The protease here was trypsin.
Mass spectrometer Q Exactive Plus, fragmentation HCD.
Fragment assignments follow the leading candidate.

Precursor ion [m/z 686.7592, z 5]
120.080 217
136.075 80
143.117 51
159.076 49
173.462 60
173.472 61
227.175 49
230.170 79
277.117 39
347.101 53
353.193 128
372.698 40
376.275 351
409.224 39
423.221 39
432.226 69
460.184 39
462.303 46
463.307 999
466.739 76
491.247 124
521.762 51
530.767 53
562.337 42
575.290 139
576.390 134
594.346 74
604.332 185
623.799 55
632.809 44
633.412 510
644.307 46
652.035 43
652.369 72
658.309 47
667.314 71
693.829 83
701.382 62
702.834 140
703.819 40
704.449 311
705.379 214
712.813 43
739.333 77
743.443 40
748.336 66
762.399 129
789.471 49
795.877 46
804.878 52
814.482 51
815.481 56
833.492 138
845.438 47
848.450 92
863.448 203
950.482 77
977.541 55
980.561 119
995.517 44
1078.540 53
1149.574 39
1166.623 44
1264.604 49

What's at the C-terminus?
That is lysine (K).

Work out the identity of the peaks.
m/z 376.275: y1 +K[TMT6plex]
m/z 463.307: y2 +S
m/z 576.390: y3 +I
m/z 633.412: y4 +G
m/z 704.449: y5 +A
m/z 833.492: y6 +E
m/z 980.561: y7 +F
m/z 1166.623: y9 +GE
m/z 491.247: b2 +[TMT6plex]-NM[Oxidation]
m/z 604.332: b3 +I
m/z 705.379: b4 +T
m/z 762.399: b5 +G
m/z 863.448: b6 +T
m/z 950.482: b7 +S
m/z 1078.540: b8 +Q
m/z 1149.574: b9 +A
m/z 1264.604: b10 +D
m/z 815.481: y6-H2O
m/z 845.438: b6-H2O
m/z 159.076: internal TG
m/z 227.175: internal IL
m/z 277.117: internal EF
m/z 347.101: internal ADC[Carbamidomethyl]
m/z 460.184: internal DC[Carbamidomethyl]AI
m/z 120.080: imm F
m/z 230.170: whole tag

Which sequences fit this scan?
[TMT6plex]-NM[Oxidation]ITGTSQADC[Carbamidomethyl]AILIIASGTGEFEAGISK[TMT6plex]
Posterior probability: 0.99
Close rivals: n/a

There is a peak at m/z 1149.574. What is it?
The annotation at m/z 1149.574 is b9, which stands for the first 9 residues (NMITGTSQA), charge 1+.

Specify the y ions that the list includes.
y1, y2, y3, y4, y5, y6, y7 and y9.

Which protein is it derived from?
Elongation factor 1-alpha (CTHT_0012210, G0S136, Chaetomium thermophilum), residues 102 to 130.

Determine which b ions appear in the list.
b2, b3, b4, b5, b6, b7, b8, b9 and b10.